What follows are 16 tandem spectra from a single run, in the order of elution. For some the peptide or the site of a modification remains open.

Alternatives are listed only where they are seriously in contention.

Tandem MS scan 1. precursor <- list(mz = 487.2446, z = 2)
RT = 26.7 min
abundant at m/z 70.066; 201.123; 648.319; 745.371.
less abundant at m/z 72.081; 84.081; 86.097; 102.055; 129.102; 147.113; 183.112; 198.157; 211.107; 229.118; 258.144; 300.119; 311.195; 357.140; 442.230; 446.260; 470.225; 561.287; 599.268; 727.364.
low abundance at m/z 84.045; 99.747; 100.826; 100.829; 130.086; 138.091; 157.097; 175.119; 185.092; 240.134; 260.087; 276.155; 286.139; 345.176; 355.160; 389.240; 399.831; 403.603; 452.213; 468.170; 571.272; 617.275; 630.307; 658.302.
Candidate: EVPSN(deam)GLEK
ID confidence: 0.99
Modifications: deamidation on N5 | Theoretical neutral mass: 972.4764 Da | Precursor error: -1.8 ppm | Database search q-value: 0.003
Explained peaks:
imm. P: 70.066
imm. V: 72.081
imm. E-H2O: 84.045
imm. K-NH3: 84.081
imm. L/I: 86.097
a1: 102.055
y1-H2O: 129.102
y1-NH3: 130.086
y1: 147.113
internal PS-CO: 157.097
internal PS: 185.092
a2: 201.123
b2-H2O: 211.107
b2: 229.118
y2-H2O: 258.144
internal SN(deam)G: 260.087
y2: 276.155
internal N(deam)GL: 286.139
internal PSN(deam): 300.119
internal PSN(deam)G: 357.140
y3: 389.240
y4: 446.260
internal PSN(deam)GL: 470.225
y5: 561.287
internal PSN(deam)GLE: 599.268
y6-H2O: 630.307
y6: 648.319
y7-H2O: 727.364
y7: 745.371

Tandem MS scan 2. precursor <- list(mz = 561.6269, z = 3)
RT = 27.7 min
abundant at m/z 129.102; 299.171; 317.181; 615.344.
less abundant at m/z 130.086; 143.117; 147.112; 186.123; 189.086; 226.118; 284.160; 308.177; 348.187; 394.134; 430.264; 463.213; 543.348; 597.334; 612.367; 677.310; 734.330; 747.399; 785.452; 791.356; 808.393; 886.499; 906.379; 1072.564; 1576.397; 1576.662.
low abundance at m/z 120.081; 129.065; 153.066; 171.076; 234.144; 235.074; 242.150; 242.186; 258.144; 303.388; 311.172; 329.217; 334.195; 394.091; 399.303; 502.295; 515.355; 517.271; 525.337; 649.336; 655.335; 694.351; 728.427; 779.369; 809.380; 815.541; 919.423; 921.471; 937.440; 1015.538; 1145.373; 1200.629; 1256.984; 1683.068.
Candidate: AGLSGPQGETGLP(ox)GKP(ox)GK
ID confidence: 0.75
Explained peaks:
b2: 129.065
y1-H2O: 129.102
y1-NH3: 130.086
y1: 147.112
internal P(ox)G: 171.076
y2-H2O: 186.123
internal PQ: 226.118
b3: 242.150
internal GLS: 258.144
internal GLP(ox): 284.160
y3-H2O: 299.171
y6++: 308.177
b4-H2O: 311.172
y3: 317.181
y5: 502.295
y6: 615.344
y13++: 649.336
y7: 728.427
b9-H2O: 779.369
y8: 785.452
y9: 886.499
b11-H2O: 937.440
y10: 1015.538
y11: 1072.564
y12: 1200.629

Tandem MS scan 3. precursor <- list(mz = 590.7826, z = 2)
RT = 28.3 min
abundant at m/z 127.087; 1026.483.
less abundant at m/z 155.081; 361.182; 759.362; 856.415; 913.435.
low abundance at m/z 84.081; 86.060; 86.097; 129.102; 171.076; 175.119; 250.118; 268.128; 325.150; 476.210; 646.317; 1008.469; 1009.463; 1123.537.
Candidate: GPP(ox)GPP(ox)GIDGER
ID confidence: 0.75
Explained peaks:
imm. L/I: 86.097
a2: 127.087
b2: 155.081
internal P(ox)G: 171.076
y1: 175.119
b3-H2O: 250.118
b3: 268.128
b4: 325.150
y3: 361.182
y4: 476.210
y6: 646.317
y7: 759.362
y8: 856.415
y9: 913.435
y10-H2O: 1008.469
y10-NH3: 1009.463
y10: 1026.483
y11: 1123.537

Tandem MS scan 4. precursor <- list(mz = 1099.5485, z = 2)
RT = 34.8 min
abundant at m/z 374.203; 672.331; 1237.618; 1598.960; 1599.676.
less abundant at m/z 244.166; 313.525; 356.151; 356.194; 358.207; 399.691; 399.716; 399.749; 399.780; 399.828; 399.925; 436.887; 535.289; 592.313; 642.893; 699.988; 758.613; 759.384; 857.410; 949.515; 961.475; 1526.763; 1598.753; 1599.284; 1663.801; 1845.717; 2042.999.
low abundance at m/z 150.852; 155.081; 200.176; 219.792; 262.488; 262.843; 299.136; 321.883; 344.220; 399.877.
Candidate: GPP(ox)GPIGPSGQP(ox)GPIGQP(ox)GQP(ox)GGK
ID confidence: 0.35
Explained peaks:
b2: 155.081
internal GQP(ox): 299.136
y4-H2O: 356.194
y4: 374.203
b6: 535.289
b7: 592.313
y7: 672.331
y9: 857.410
b11: 961.475
y13: 1237.618
b17: 1526.763
y18: 1663.801

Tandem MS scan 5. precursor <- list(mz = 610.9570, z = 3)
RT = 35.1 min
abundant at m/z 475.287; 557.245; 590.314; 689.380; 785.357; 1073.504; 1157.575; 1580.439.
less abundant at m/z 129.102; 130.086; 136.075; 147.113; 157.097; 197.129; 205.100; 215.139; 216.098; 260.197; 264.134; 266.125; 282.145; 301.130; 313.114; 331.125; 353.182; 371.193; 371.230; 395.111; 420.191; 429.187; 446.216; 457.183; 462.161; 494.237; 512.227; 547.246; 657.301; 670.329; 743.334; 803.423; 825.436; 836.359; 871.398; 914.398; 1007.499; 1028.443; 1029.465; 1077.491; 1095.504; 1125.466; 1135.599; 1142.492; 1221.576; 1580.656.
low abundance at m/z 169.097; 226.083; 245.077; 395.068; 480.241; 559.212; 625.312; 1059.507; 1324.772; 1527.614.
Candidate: (cam)-AYHQLDENNVDSQLK
ID confidence: 0.50
Lower-ranked matches: AYH(cam)QLDENNVDSQLK (confidence 0.20)
Same sequence; the site is what is uncertain.
Explained peaks under the best match:
y1-H2O: 129.102
y1-NH3: 130.086
imm. Y: 136.075
y1: 147.113
internal SQ: 216.098
internal DE: 245.077
y2: 260.197
a2: 264.134
internal HQ: 266.125
internal YH: 301.130
internal DSQ-H2O: 313.114
internal DSQ: 331.125
y3-NH3: 371.230
b3: 429.187
y4: 475.287
internal HQLD: 494.237
b4: 557.245
y5: 590.314
b5: 670.329
y6: 689.380
b6: 785.357
y7: 803.423
b7: 914.398
b8: 1028.443
b9-NH3: 1125.466
b9: 1142.492

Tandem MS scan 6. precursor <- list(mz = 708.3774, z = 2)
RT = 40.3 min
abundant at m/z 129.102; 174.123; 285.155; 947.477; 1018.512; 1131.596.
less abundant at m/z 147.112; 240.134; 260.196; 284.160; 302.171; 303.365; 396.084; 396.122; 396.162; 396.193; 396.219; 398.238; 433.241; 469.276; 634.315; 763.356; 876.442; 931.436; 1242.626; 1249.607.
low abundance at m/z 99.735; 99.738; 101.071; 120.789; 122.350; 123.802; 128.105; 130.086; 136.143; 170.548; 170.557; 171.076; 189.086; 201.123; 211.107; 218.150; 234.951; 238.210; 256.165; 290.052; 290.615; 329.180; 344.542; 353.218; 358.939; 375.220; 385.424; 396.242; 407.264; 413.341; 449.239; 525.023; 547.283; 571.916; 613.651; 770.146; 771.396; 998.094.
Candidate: (cam)-VQLAALESNSQAK
ID confidence: 0.70
Explained peaks:
imm. Q: 101.071
a1: 129.102
y1-NH3: 130.086
y1: 147.112
y2-NH3: 201.123
y2: 218.150
internal LAA: 256.165
b2: 285.155
y3-NH3: 329.180
b3: 398.238
y4: 433.241
b4: 469.276
y5: 547.283
y6: 634.315
y7: 763.356
y8: 876.442
y9: 947.477
y10: 1018.512
y11: 1131.596
y12-NH3: 1242.626

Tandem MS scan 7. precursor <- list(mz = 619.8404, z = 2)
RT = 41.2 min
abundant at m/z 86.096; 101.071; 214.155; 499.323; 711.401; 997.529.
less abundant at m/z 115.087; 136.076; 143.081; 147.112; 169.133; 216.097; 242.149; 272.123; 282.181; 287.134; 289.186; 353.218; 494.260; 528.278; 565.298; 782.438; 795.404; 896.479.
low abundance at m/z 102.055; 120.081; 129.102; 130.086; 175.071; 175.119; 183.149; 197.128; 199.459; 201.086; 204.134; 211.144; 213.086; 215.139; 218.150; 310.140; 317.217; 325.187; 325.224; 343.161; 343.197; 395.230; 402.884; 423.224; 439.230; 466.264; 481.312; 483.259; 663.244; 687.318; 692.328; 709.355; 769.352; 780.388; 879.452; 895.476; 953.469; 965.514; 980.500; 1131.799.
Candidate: (cam)-AITNAPDPLAAK
ID confidence: 0.70
Explained peaks:
imm. L/I: 86.096
a1: 101.071
internal AA-CO: 115.087
y1-H2O: 129.102
y1-NH3: 130.086
internal AA: 143.081
y1: 147.112
internal PL-CO: 183.149
internal IT-H2O: 197.128
internal PL: 211.144
internal PD: 213.086
a2: 214.155
internal IT: 215.139
internal TN: 216.097
y2: 218.150
b2: 242.149
internal PLA: 282.181
internal TNA: 287.134
y3: 289.186
internal PDP: 310.140
b3-H2O: 325.187
b3: 343.197
internal PLAA: 353.218
internal PDPL: 423.224
b4-H2O: 439.230
internal PDPLA: 494.260
y5: 499.323
b5: 528.278
internal PDPLAA: 565.298
y7: 711.401
y8: 782.438
y9-NH3: 879.452
y9: 896.479
y10-NH3: 980.500
y10: 997.529

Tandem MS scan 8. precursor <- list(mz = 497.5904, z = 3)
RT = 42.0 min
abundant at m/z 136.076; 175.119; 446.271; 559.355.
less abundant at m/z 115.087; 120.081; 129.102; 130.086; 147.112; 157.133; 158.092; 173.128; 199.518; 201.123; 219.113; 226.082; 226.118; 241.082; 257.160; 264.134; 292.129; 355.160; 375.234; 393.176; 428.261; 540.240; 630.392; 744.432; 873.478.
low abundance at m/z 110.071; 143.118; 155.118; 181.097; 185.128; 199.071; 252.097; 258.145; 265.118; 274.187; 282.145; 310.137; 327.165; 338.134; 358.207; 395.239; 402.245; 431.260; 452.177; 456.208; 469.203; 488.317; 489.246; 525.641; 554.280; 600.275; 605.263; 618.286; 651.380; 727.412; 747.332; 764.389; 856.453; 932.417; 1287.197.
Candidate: (cam)-AYTPQENALATVR
ID confidence: 0.75
Explained peaks:
imm. Y: 136.076
internal AL-CO: 157.133
y1-NH3: 158.092
internal TV-CO: 173.128
y1: 175.119
internal AL: 185.128
internal TV: 201.123
internal PQ: 226.118
y2-NH3: 257.160
a2: 264.134
internal YT: 265.118
y2: 274.187
b2: 292.129
internal TPQ: 327.165
internal PQE: 355.160
y3-NH3: 358.207
y3: 375.234
b3: 393.176
y4-H2O: 428.261
y4: 446.271
internal TPQE: 456.208
internal PQEN: 469.203
internal PQENA: 540.240
y5: 559.355
b5-H2O: 600.275
b5: 618.286
y6: 630.392
y7-NH3: 727.412
y7: 744.432
b6: 747.332
y8-NH3: 856.453
y8: 873.478
b8: 932.417

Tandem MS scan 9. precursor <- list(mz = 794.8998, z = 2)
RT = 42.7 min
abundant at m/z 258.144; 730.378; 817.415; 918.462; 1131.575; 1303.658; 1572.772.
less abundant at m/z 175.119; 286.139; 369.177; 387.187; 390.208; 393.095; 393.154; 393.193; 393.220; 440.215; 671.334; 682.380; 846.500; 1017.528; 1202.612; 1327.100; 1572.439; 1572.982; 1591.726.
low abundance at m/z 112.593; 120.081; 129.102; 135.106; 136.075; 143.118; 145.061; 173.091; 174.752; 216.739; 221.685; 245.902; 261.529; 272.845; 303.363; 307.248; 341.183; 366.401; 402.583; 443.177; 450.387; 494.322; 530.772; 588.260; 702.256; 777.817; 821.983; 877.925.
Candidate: (cam)-DLTANVTSPSGVSQR
ID confidence: 0.70
Explained peaks:
a1: 145.061
internal TA: 173.091
y1: 175.119
a2: 258.144
b2: 286.139
internal PSGV: 341.183
b3-H2O: 369.177
b3: 387.187
y3: 390.208
b4-H2O: 440.215
b6: 671.334
y7: 730.378
y8: 817.415
y9: 918.462
y10: 1017.528
y11: 1131.575
y12: 1202.612
y13: 1303.658

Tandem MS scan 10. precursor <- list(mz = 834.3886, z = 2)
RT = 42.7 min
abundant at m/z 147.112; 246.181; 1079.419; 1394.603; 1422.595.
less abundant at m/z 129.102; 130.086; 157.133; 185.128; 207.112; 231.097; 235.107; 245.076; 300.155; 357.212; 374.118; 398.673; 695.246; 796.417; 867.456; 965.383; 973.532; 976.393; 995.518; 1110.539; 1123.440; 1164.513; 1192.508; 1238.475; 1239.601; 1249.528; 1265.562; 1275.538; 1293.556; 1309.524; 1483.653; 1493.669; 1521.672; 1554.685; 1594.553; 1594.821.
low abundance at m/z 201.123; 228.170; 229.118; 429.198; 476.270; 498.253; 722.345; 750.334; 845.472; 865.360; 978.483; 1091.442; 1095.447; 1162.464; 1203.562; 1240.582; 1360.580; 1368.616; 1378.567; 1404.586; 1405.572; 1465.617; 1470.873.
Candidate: LADEEDQAANLTEVK, carrying a sodium ion in place of a proton (+21.982 Da) at an undetermined site
ID confidence: 0.90
Explained peaks:
y1-H2O: 129.102
y1-NH3: 130.086
y1: 147.112
a2: 157.133
b2: 185.128
internal EV-CO: 201.123
y2-H2O: 228.170
internal EV: 229.118
internal TE: 231.097
internal DE: 245.076
y2: 246.181
b3: 300.155
y3-H2O: 357.212
internal DEE: 374.118
b4: 429.198
y4: 476.270
b6: 695.246
y8: 845.472
b9: 965.383
y9: 973.532
b10: 1079.419
y10: 1110.539
a11: 1164.513
b11: 1192.508
a12: 1265.562
b12-H2O: 1275.538
b12: 1293.556
y12: 1368.616
a13: 1394.603
b13-H2O: 1404.586
b13-NH3: 1405.572
b13: 1422.595
y13: 1483.653
a14: 1493.669
b14: 1521.672
y14: 1554.685

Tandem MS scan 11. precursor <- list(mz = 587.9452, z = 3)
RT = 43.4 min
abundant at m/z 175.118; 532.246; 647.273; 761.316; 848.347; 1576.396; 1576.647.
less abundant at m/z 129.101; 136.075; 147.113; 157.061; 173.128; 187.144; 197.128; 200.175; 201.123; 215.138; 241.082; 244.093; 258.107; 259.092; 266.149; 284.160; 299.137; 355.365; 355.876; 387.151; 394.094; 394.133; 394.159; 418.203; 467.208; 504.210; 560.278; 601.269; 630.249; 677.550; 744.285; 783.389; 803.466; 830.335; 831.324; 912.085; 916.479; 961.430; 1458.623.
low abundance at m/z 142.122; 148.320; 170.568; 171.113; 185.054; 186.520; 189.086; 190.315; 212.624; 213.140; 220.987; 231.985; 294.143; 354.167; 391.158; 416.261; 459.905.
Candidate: ITSIQEELSNN(deam)NNER
ID confidence: 0.98
Modifications: deamidation on N11 | Theoretical neutral mass: 1760.8177 Da | Precursor error: -2.2 ppm | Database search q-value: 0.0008
Explained peaks:
internal SI-CO: 173.128
y1: 175.118
a2: 187.144
internal TS: 189.086
b2-H2O: 197.128
internal SI: 201.123
b2: 215.138
internal EE-H2O: 241.082
internal NE: 244.093
internal QE: 258.107
internal EE: 259.092
b3-H2O: 284.160
internal QEE: 387.151
y3: 418.203
y4: 532.246
y5-NH3: 630.249
y5: 647.273
y6-NH3: 744.285
y6: 761.316
b7-H2O: 783.389
y7-H2O: 830.335
y7-NH3: 831.324
y7: 848.347
y8: 961.430

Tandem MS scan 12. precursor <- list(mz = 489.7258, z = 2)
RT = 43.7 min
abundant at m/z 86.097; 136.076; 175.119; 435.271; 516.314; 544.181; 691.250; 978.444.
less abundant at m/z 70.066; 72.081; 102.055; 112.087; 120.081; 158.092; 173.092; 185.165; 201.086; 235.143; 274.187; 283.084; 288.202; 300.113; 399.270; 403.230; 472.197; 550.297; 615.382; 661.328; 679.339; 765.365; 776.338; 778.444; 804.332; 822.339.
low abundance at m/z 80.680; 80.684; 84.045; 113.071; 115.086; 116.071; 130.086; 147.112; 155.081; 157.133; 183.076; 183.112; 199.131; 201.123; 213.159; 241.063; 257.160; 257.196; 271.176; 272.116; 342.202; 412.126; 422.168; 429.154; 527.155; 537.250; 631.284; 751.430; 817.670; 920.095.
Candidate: C(pyrocam)REDFLR
ID confidence: 0.75
Explained peaks:
imm. E-H2O: 84.045
imm. L/I: 86.097
imm. E: 102.055
imm. R-NH3: 112.087
imm. F: 120.081
y1-NH3: 158.092
y1: 175.119
y2-NH3: 271.176
a2: 272.116
b2-NH3: 283.084
y2: 288.202
b2: 300.113
b3-NH3: 412.126
b3: 429.154
y3: 435.271
b4-NH3: 527.155
b4: 544.181
y4: 550.297
y5-H2O: 661.328
y5: 679.339
b5: 691.250
a6: 776.338
b6: 804.332
p: 978.444

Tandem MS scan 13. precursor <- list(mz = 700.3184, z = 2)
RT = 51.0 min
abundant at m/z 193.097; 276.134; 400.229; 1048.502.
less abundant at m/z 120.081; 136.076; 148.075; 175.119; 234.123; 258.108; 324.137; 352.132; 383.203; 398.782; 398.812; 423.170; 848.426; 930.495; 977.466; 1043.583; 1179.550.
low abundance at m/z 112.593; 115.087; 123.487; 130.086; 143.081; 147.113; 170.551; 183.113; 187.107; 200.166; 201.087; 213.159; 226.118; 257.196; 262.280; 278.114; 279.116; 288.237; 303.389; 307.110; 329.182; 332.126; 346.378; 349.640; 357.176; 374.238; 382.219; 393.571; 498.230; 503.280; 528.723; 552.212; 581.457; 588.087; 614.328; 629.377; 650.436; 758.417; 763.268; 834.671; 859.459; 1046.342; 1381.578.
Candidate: (cam)-YMAEFSVDPQR
ID confidence: 0.90
Modifications: carbamidomethylation on the N-terminus | Theoretical neutral mass: 1398.6238 Da | Precursor error: -1.1 ppm | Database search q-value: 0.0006
Explained peaks:
imm. F: 120.081
imm. Y: 136.076
y1: 175.119
internal SV: 187.107
a1: 193.097
internal AE: 201.087
internal PQ: 226.118
a2: 324.137
internal MAE: 332.126
b2: 352.132
y3-H2O: 382.219
y3-NH3: 383.203
y3: 400.229
b3: 423.170
y4-NH3: 498.230
b4: 552.212
y5: 614.328
y7: 848.426
y8: 977.466
y9: 1048.502
y10: 1179.550

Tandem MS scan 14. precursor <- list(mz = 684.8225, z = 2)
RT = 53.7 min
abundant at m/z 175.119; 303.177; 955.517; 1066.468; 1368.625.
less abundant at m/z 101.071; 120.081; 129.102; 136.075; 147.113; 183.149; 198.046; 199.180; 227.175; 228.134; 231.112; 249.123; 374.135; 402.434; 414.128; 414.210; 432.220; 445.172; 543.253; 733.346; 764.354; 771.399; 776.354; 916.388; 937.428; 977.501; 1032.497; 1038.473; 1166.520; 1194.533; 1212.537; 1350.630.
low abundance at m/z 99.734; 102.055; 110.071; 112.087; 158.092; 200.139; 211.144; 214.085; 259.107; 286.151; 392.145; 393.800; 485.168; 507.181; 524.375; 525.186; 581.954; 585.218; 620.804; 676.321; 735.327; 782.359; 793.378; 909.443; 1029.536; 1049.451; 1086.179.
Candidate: EFDALPIEEQR with a sodium ion in place of a proton (+21.982 Da); the site is not settled
ID confidence: 0.90
Explained peaks:
imm. Q: 101.071
imm. E: 102.055
imm. R-NH3: 112.087
imm. F: 120.081
y1-NH3: 158.092
y1: 175.119
y2-NH3: 286.151
y2: 303.177
b3: 414.128
y3-H2O: 414.210
y3: 432.220
b4: 485.168
y4-H2O: 543.253
y6: 771.399
b8: 937.428
y8: 955.517
a9: 1038.473
b9: 1066.468
b10: 1194.533

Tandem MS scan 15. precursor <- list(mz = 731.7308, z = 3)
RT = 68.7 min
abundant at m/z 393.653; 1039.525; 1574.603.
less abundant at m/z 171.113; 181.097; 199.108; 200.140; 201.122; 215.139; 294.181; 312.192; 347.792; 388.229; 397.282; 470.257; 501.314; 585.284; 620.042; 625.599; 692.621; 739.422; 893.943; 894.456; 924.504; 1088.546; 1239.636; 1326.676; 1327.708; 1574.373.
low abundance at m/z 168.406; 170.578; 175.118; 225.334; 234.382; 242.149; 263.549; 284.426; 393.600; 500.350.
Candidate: ELPTLLSLSSLN(deam)GQTHIVNR
ID confidence: 0.90
Modifications: deamidation on N12 | Theoretical neutral mass: 2192.1801 Da | Precursor error: -4.3 ppm | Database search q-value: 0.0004
Explained peaks:
y1: 175.118
a2: 215.139
a3: 312.192
y3: 388.229
y4: 501.314
y6: 739.422
y8: 924.504
y9: 1039.525
y11: 1239.636
y12: 1326.676

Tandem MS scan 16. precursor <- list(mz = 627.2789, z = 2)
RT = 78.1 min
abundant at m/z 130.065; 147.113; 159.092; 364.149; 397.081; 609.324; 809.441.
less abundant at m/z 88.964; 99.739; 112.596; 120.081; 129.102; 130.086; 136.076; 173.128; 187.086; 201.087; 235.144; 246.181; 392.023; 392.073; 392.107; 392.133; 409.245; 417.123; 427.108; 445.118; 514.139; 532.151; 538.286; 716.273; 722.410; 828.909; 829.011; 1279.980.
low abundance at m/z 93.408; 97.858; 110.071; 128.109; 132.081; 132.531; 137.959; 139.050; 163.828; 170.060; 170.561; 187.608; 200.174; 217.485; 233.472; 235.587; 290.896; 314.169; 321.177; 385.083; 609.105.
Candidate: C(pyrocam)DWSIAEYVK
ID confidence: 0.70
Explained peaks:
y1-H2O: 129.102
y1-NH3: 130.086
imm. Y: 136.076
y1: 147.113
imm. W: 159.092
internal AE: 201.087
y2: 246.181
internal IAE: 314.169
internal AEY: 364.149
y3: 409.245
a3: 417.123
b3-H2O: 427.108
b3: 445.118
b4-H2O: 514.139
b4: 532.151
y4: 538.286
y5: 609.324
b6: 716.273
y6: 722.410
y7: 809.441

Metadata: The biological material was derived from Schistosoma mansoni. Conditions of this sample: material: esophageal fragment of adult worm; time: adult, 45 days after mouse infection. Cleavage enzyme: trypsin. Acquisition instrument: Q Exactive HF.